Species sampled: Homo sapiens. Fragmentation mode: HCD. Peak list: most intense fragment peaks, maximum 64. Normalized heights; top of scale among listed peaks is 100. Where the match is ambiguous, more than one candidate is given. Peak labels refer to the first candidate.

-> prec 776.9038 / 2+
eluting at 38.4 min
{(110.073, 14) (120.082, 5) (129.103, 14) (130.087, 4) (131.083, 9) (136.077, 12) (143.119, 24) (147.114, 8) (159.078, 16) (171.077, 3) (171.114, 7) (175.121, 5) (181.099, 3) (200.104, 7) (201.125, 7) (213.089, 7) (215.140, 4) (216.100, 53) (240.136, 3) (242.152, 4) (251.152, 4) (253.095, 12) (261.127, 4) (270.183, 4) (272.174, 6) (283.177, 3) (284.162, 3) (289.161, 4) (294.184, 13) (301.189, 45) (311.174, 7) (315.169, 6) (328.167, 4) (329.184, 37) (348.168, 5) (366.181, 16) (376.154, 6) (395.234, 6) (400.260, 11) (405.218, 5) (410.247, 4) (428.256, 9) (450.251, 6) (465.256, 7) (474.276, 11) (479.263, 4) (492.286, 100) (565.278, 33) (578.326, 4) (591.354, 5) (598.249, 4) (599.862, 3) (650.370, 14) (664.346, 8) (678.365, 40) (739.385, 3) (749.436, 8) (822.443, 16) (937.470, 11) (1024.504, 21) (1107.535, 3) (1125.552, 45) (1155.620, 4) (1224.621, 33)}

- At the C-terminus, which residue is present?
  It is lysine (K).

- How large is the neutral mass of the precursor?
  Taking the proton mass 1.00728 off the m/z and then multiplying by 2 gives 1551.793 Da.

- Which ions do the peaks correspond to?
  - 147.114: y1
- 294.184: y2
- 395.234: y3
- 492.286: y4
- 591.354: y5
- 822.443: y8
- 937.470: y9
- 1024.504: y10
- 1125.552: y11
- 1224.621: y12
- 159.078: b2
- 216.100: b3
- 329.184: b4
- 428.256: b5
- 129.103: y1-H2O
- 130.087: y1-NH3
- 474.276: y4-H2O
- 1107.535: y11-H2O
- 311.174: b4-H2O
- 410.247: b5-H2O
- 131.083: a2
- 301.189: a4
- 400.260: a5
- 143.119: GI-CO internal
- 171.114: GI internal
- 201.125: VT internal
- 242.152: AGI internal
- 270.183: GIV internal
- 284.162: SVP internal
- 120.082: imm(F)

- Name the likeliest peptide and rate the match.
  SAGIVTSDGSSVPTFK (confidence 99%)

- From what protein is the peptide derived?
  Amidophosphoribosyltransferase (PPAT, Q06203), residues 47 to 62.